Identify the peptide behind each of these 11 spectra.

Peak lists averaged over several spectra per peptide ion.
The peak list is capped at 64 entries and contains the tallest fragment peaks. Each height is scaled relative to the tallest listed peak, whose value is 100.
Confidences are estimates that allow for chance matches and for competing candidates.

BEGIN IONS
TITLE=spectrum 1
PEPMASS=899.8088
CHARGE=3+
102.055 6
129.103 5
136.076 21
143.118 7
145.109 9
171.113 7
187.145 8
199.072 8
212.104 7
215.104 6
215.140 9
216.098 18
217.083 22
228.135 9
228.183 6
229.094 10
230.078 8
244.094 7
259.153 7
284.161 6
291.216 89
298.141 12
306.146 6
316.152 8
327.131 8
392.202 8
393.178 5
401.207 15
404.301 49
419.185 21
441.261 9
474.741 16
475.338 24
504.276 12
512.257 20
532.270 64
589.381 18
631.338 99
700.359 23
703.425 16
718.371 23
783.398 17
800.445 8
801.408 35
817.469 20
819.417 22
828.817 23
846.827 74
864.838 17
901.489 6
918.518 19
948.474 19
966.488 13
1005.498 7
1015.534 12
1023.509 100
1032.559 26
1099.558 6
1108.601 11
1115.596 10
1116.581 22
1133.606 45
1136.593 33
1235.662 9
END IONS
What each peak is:
291.216,y1 +K[iTRAQ4plex]
404.301,y2 +L
475.338,y3 +A
589.381,y4 +N
703.425,y5 +N
817.469,y6 +N
918.518,y7 +T
1032.559,y8 +N
1133.606,y9 +T
259.153,b1 +[iTRAQ4plex]-N
419.185,b2 +C[Carbamidomethyl]
532.270,b3 +L
631.338,b4 +V
718.371,b5 +S
819.417,b6 +T
966.488,b7 +F
1023.509,b8 +G
1136.593,b9 +L
1235.662,b10 +V
800.445,y6-NH3
901.489,y7-NH3
1015.534,y8-NH3
1115.596,y9-H2O
1116.581,y9-NH3
700.359,b5-H2O
801.408,b6-H2O
948.474,b7-H2O
1005.498,b8-H2O
504.276,a3
1108.601,a9
143.118,internal-GL-CO
171.113,internal-GL
187.145,internal-TI-CO
199.072,internal-DT-H2O
215.104,internal-VD
215.140,internal-TI
216.098,internal-TN
217.083,internal-DT
229.094,internal-NN
298.141,internal-VDT-H2O
306.146,internal-TFG
316.152,internal-VDT
393.178,internal-STFG
145.109,tag ion
Top hit: [iTRAQ4plex]-NC[Carbamidomethyl]LVSTFGLVDTITNTNNNALK[iTRAQ4plex] (almost certain)

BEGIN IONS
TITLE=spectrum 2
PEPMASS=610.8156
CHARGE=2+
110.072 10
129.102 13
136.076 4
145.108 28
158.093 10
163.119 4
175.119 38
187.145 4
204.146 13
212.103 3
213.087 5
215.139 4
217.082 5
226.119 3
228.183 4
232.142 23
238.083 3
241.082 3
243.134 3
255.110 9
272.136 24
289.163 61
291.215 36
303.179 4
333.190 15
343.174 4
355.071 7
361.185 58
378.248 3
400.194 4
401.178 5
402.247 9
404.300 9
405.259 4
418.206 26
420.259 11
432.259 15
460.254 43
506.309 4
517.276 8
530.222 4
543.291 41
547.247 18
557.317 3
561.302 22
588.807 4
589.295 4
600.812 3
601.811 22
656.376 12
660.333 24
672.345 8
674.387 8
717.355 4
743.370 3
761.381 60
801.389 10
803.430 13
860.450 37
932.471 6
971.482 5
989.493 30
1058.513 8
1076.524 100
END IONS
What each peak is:
175.119,y1 +R
289.163,y2 +N
418.206,y3 +E
547.247,y4 +E
660.333,y5 +I
761.381,y6 +T
860.450,y7 +V
989.493,y8 +E
232.142,b1 +[iTRAQ4plex]-S
361.185,b2 +E
460.254,b3 +V
561.302,b4 +T
674.387,b5 +I
803.430,b6 +E
932.471,b7 +E
158.093,y1-NH3
272.136,y2-NH3
400.194,y3-H2O
401.178,y3-NH3
530.222,y4-NH3
743.370,y6-H2O
971.482,y8-H2O
343.174,b2-H2O
543.291,b4-H2O
656.376,b5-H2O
204.146,a1
333.190,a2
432.259,a3
601.811,precursor-H2O++
187.145,internal-TI-CO
215.139,internal-TI
243.134,internal-IE
145.108,tag ion
Top hit: [iTRAQ4plex]-SEVTIEENR (almost certain)

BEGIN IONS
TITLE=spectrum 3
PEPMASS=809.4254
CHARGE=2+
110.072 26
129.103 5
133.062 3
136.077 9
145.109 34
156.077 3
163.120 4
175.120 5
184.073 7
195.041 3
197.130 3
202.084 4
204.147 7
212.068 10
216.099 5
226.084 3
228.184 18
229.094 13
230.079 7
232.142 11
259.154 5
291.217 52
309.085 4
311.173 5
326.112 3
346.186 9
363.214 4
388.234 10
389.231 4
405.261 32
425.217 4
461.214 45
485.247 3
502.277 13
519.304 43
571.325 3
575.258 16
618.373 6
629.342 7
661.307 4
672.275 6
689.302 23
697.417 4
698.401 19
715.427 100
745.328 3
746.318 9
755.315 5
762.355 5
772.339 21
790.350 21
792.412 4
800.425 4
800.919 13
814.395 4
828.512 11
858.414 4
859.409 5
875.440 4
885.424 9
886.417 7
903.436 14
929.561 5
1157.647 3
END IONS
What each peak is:
291.217,y1 +K[iTRAQ4plex]
405.261,y2 +N
519.304,y3 +N
618.373,y4 +V
715.427,y5 +P
828.512,y6 +L
929.561,y7 +T
1157.647,y9 +NN
232.142,b1 +[iTRAQ4plex]-S
346.186,b2 +N
461.214,b3 +D
575.258,b4 +N
689.302,b5 +N
790.350,b6 +T
903.436,b7 +L
388.234,y2-NH3
502.277,y3-NH3
698.401,y5-NH3
672.275,b5-NH3
772.339,b6-H2O
885.424,b7-H2O
886.417,b7-NH3
204.147,a1
661.307,a5
762.355,a6
875.440,a7
800.425,precursor-H2O++
800.919,precursor-NH3++
197.130,internal-PV
202.084,internal-ND-CO
216.099,internal-NT
229.094,internal-NN
230.079,internal-ND
311.173,internal-PVN
425.217,internal-PVNN
145.109,tag ion
389.231,y2-NH3 13C
Top hit: [iTRAQ4plex]-SNDNNTLPVNNK[iTRAQ4plex] (almost certain)

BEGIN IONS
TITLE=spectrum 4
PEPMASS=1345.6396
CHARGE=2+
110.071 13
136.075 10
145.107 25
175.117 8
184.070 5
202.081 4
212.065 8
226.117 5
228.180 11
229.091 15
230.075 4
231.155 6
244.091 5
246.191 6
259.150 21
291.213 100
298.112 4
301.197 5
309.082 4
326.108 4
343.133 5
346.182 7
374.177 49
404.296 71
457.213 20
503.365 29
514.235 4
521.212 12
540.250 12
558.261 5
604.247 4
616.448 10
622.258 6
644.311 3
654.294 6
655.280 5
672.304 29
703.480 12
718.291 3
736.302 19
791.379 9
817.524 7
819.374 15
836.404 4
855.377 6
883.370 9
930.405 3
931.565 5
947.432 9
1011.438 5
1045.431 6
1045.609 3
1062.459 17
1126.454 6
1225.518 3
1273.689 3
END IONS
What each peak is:
291.213,y1 +K[iTRAQ4plex]
404.296,y2 +L
503.365,y3 +V
616.448,y4 +L
703.480,y5 +S
817.524,y6 +N
931.565,y7 +N
1045.609,y8 +N
1273.689,y10 +NN
259.150,b1 +[iTRAQ4plex]-N
374.177,b2 +D
521.212,b3 +M[Oxidation]
622.258,b4 +T
736.302,b5 +N
883.370,b6 +F
1126.454,b8 +QD
457.213,b3-CH4SO
558.261,b4-CH4SO
604.247,b4-H2O
672.304,b5-CH4SO
718.291,b5-H2O
819.374,b6-CH4SO
947.432,b7-CH4SO
1062.459,b8-CH4SO
1225.518,b9-CH4SO
231.155,a1
346.182,a2
855.377,a6
184.070,internal-NS-H2O
202.081,internal-NS
229.091,internal-NN
244.091,internal-QD
343.133,internal-NNN
136.075,imm. Y
145.107,tag ion
Top hit: [iTRAQ4plex]-NDM[Oxidation]TNFQDYQNNNNNSLVLK[iTRAQ4plex] (almost certain)

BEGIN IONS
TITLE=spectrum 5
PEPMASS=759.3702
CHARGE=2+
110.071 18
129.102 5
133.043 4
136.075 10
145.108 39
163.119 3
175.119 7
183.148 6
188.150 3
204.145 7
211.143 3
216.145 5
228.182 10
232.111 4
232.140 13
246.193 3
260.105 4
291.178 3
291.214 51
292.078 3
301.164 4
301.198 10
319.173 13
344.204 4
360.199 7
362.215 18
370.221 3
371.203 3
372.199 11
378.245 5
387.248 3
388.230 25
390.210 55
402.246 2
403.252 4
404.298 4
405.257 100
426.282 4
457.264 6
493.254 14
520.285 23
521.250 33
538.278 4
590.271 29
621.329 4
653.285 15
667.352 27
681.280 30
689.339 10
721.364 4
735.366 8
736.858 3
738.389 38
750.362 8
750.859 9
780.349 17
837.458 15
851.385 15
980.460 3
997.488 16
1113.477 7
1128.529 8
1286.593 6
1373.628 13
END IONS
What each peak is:
291.214,y1 +K[iTRAQ4plex]
405.257,y2 +N
520.285,y3 +D
667.352,y4 +F
738.389,y5 +A
837.458,y6 +V
997.488,y7 +C[Carbamidomethyl]
1128.529,y8 +M
1286.593,y10 +SA
232.140,b1 +[iTRAQ4plex]-S
319.173,b2 +S
390.210,b3 +A
521.250,b4 +M
681.280,b5 +C[Carbamidomethyl]
780.349,b6 +V
851.385,b7 +A
1113.477,b9 +FD
387.248,y2-H2O
388.230,y2-NH3
721.364,y5-NH3
301.164,b2-H2O
372.199,b3-H2O
204.145,a1
291.178,a2
362.215,a3
493.254,a4
653.285,a5
750.362,precursor-H2O++
750.859,precursor-NH3++
232.111,internal-C[Carbamidomethyl]V-CO
260.105,internal-C[Carbamidomethyl]V
292.078,internal-MC[Carbamidomethyl]
133.043,imm. C(cam)
145.108,tag ion
Top hit: [iTRAQ4plex]-SSAMC[Carbamidomethyl]VAFDNK[iTRAQ4plex] (almost certain)

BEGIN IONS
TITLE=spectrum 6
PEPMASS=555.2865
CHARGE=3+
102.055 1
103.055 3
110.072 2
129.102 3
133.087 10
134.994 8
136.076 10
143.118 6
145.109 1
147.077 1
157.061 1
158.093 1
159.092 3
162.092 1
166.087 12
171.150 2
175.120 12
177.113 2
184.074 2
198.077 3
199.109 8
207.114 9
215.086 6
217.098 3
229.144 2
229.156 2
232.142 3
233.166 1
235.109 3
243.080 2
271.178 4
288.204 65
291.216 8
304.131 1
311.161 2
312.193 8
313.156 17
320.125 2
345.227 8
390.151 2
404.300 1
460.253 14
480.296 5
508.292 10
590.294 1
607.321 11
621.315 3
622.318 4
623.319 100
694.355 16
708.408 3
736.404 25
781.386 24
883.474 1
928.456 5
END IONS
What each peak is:
175.120,y1 +R
288.204,y2 +I
460.253,y4 +GD
607.321,y5 +F
694.355,y6 +S
781.386,y7 +S
928.456,y8 +F
232.142,b1 +[iTRAQ4plex]-S
345.227,b2 +L
508.292,b3 +Y
623.319,b4 +D
736.404,b5 +I
883.474,b6 +F
158.093,y1-NH3
271.178,y2-NH3
590.294,y5-NH3
480.296,a3
708.408,a5
207.114,internal-FS-CO
217.098,internal-FS-H2O
235.109,internal-FS
320.125,internal-FGD
136.076,imm. Y
145.109,tag ion
Top hit: [iTRAQ4plex]-SLYDIFSSFGDIR (almost certain)

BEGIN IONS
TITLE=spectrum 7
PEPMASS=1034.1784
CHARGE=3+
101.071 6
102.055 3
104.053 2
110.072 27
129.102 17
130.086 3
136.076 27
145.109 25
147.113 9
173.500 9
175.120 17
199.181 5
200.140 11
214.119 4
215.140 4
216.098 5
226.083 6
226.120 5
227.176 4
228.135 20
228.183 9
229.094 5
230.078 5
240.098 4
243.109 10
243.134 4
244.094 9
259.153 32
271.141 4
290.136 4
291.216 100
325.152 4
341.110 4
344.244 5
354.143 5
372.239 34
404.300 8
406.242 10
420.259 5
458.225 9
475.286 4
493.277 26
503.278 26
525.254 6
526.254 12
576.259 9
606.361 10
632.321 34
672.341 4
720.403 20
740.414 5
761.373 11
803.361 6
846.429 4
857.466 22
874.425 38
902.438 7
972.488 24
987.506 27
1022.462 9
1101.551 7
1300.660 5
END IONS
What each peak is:
291.216,y1 +K[iTRAQ4plex]
406.242,y2 +D
493.277,y3 +S
606.361,y4 +I
720.403,y5 +N
857.466,y6 +H
972.488,y7 +D
1300.660,y10 +SQL
259.153,b1 +[iTRAQ4plex]-N
372.239,b2 +I
503.278,b3 +M
632.321,b4 +E
874.425,b6 +QN
987.506,b7 +I
1101.551,b8 +N
344.244,a2
475.286,a3
846.429,a6
200.140,internal-NI-CO
216.098,internal-SQ
228.135,internal-NI
243.109,internal-QN
458.225,internal-QTDI
101.071,imm. Q
102.055,imm. E
104.053,imm. M
110.072,imm. H
145.109,tag ion
Top hit: [iTRAQ4plex]-NIMEQNINQQTDINSQLDHNISDK[iTRAQ4plex] (almost certain)

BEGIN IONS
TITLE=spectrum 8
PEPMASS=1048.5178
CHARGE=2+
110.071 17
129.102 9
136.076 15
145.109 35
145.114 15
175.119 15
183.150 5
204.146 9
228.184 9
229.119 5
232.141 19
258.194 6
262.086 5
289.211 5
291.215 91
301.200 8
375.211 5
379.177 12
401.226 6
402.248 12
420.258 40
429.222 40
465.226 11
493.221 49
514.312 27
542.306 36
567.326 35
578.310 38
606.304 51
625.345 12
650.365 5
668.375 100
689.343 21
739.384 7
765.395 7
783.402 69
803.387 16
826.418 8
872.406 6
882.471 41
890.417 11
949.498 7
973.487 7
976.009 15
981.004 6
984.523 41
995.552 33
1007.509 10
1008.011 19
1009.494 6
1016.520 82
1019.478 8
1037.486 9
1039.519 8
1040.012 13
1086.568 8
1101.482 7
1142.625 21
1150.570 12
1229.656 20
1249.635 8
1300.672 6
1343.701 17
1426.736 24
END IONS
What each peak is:
291.215,y1 +K[iTRAQ4plex]
420.258,y2 +E
567.326,y3 +F
668.375,y4 +T
783.402,y5 +D
882.471,y6 +V
995.552,y7 +L
1142.625,y8 +F
1229.656,y9 +S
1343.701,y10 +N
232.141,b1 +[iTRAQ4plex]-S
379.177,b2 +M[Oxidation]
493.221,b3 +N
606.304,b4 +I
1101.482,b8
402.248,y2-H2O
650.365,y4-H2O
765.395,y5-H2O
1426.736,y11-CH4SO
429.222,b3-CH4SO
542.306,b4-CH4SO
689.343,b5-CH4SO
803.387,b6-CH4SO
890.417,b7-CH4SO
1037.486,b8-CH4SO
1150.570,b9-CH4SO
1249.635,b10-CH4SO
204.146,a1
465.226,a3
578.310,a4
1016.520,precursor-CH4SO++
1039.519,precursor-H2O++
1040.012,precursor-NH3++
262.086,internal-M[Oxidation]N
145.109,tag ion
Top hit: [iTRAQ4plex]-SM[Oxidation]NIM[Oxidation]NSFLVDTFEK[iTRAQ4plex] (almost certain)

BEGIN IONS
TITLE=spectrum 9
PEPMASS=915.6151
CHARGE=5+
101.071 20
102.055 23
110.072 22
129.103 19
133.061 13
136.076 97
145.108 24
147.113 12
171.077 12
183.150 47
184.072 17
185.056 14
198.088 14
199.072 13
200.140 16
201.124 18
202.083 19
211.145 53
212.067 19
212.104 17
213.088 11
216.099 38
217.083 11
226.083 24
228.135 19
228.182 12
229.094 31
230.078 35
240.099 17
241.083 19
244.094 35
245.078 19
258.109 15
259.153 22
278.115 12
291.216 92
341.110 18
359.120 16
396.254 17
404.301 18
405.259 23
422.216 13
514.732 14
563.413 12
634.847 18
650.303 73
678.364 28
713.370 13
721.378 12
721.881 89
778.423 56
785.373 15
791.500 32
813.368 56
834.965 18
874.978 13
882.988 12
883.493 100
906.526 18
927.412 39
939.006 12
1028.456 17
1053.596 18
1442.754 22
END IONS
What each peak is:
291.216,y1 +K[iTRAQ4plex]
563.413,y2 +K[iTRAQ4plex]
791.500,y4 +NN
396.254,y4++
906.526,y5 +D
1053.596,y6 +F
634.847,y8++ +SQ
678.364,y9++ +S
1442.754,y10 +S
721.881,y10++
778.423,y11++ +I
834.965,y12++ +L
883.493,y13++ +P
259.153,b1 +[iTRAQ4plex]-N
422.216,b2 +Y
650.303,b4 +NN
813.368,b5 +Y
927.412,b6 +N
1028.456,b7 +T
713.370,y10-NH3++
874.978,y13-NH3++
939.006,y14-H2O++
785.373,a5
183.150,internal-PL-CO
184.072,internal-NS-H2O
198.088,internal-NT-H2O
201.124,internal-IS
202.083,internal-NS
211.145,internal-PL
216.099,internal-NT
217.083,internal-ED-CO
226.083,internal-NE-H2O
229.094,internal-NN
230.078,internal-DN
240.099,internal-QE-H2O
244.094,internal-NE
245.078,internal-ED
258.109,internal-QE
278.115,internal-YN
341.110,internal-END-H2O
359.120,internal-END
101.071,imm. Q
102.055,imm. E
136.076,imm. Y
145.108,tag ion
Top hit: [iTRAQ4plex]-NYNNYNTSQQEEDDNSFNENDEPLISSSQFDNNK[iTRAQ4plex]K[iTRAQ4plex] (almost certain)

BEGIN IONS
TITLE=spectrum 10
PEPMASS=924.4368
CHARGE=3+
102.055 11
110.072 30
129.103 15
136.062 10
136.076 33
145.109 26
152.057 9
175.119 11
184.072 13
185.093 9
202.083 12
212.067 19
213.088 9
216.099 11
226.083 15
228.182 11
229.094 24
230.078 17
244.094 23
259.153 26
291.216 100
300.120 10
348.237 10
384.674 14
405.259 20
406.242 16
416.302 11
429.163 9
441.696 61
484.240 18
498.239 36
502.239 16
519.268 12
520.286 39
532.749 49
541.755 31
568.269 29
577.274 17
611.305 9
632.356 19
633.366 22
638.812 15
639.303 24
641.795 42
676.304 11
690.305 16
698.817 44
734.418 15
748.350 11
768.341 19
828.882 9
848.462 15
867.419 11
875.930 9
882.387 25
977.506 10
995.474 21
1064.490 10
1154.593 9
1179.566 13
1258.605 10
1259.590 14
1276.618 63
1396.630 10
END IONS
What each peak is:
291.216,y1 +K[iTRAQ4plex]
406.242,y2 +D
520.286,y3 +N
633.366,y4 +I
734.418,y5 +T
848.462,y6 +N
977.506,y7 +E
1179.566,y9 +SD
1276.618,y10 +P
638.812,y10++
259.153,b1 +[iTRAQ4plex]-N
502.239,b3 +NE
639.303,b4 +H
768.341,b5 +E
384.674,b5++
882.387,b6 +N
441.696,b6++
995.474,b7 +L
498.239,b7++
541.755,b8++ +S
577.274,b9++ +A
641.795,b10++ +E
1396.630,b11 +N
698.817,b11++
748.350,b12++ +V
1258.605,y10-H2O
1259.590,y10-NH3
1064.490,b8-H2O
532.749,b8-H2O++
568.269,b9-H2O++
690.305,b11-NH3++
611.305,a4
185.093,internal-PS
202.083,internal-ND-CO
216.099,internal-NT
226.083,internal-NE-H2O
230.078,internal-ND
244.094,internal-NE
300.120,internal-PSD
429.163,internal-PSDE
102.055,imm. E
110.072,imm. H
145.109,tag ion
Top hit: [iTRAQ4plex]-NNEHENLSAENVPSDENTINDK[iTRAQ4plex] (almost certain)

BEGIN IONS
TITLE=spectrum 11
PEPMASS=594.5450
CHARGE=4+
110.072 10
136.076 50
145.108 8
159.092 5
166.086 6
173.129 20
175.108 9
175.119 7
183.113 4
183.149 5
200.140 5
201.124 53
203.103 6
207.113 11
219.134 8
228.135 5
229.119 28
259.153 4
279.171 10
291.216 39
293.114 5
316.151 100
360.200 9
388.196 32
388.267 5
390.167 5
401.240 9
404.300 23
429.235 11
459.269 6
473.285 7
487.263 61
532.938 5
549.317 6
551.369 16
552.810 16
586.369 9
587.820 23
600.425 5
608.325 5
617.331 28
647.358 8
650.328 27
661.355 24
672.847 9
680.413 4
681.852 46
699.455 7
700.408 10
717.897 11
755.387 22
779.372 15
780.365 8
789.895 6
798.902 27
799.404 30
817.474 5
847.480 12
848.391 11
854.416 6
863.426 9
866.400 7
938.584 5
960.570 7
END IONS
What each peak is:
291.216,y1 +K[iTRAQ4plex]
404.300,y2 +L
551.369,y3 +F
680.413,y4 +E
817.474,y5 +H
552.810,y7++ +MR
617.331,y8++ +E
681.852,y9++ +E
755.387,y10++ +F
798.902,y11++ +S
532.938,y11+++
863.426,y12++ +E
259.153,b1 +[iTRAQ4plex]-N
388.196,b2 +E
487.263,b3 +V
650.328,b4 +Y
779.372,b5 +E
866.400,b6 +S
848.391,b12++
608.325,y8-H2O++
672.847,y9-H2O++
789.895,y11-H2O++
854.416,y12-H2O++
360.200,a2
459.269,a3
201.124,internal-EV-CO
229.119,internal-EV
293.114,internal-YE
110.072,imm. H
136.076,imm. Y
145.108,tag ion
780.365,b5 13C
799.404,y11++ 13C
Top hit: [iTRAQ4plex]-NEVYESFEEMRHEFLK[iTRAQ4plex] (almost certain)

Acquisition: The sample was prepared from Plasmodium falciparum. The fragments were produced by HCD.